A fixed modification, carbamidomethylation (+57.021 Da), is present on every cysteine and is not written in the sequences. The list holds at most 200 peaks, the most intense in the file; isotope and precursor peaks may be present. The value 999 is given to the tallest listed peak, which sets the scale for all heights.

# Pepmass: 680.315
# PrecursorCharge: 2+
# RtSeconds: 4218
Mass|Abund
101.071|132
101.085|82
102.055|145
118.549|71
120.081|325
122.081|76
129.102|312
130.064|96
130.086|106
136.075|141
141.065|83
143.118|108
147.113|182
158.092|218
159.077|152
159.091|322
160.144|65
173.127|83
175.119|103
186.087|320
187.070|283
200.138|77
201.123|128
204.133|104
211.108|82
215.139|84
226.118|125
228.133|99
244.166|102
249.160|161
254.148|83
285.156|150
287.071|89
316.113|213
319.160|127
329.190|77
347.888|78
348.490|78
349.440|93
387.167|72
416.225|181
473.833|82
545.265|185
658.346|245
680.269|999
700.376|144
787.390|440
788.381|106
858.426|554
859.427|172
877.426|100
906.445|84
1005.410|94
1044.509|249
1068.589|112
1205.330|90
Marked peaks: 102.06 Imm-E; 158.09 y1-NH3; 159.08 a2; 159.09 Imm-W; 175.12 y1; 187.07 b2; 316.11 b3; 329.19 y3; 387.17 internal-EWA; 416.23 y4; 545.27 y5; 658.35 y6; 787.39 y7; 858.43 y8; 859.43 y8+i; 1044.51 y9
Leading candidate: ADEWAELESGPR
Chance of being right: 99%
PTMs: none; Formula: C58H86N16O22; Theoretical neutral mass: 1358.6103 Da; Share of listed intensity explained: 39%; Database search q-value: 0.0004; Observed mass: 1358.615 Da; Stretches of unproven order: A1-D2, G10-P11

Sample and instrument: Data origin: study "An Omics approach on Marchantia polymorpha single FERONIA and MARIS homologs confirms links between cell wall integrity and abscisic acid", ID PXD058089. This sample is of Marchantia polymorpha origin. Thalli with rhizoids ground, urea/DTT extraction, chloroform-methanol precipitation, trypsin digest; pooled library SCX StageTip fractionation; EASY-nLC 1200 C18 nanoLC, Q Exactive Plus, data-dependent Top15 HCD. Conditions of this sample: run type: fraction series; material: thallus with rhizoids; pooled conditions: Tak-1, Tak-2, Mpfer-1, Mpmri-1; extract: strong cation exchange fractionation; fraction: SCX fraction 6. For digestion, trypsin was used. These are HCD spectra acquired on Q Exactive Plus.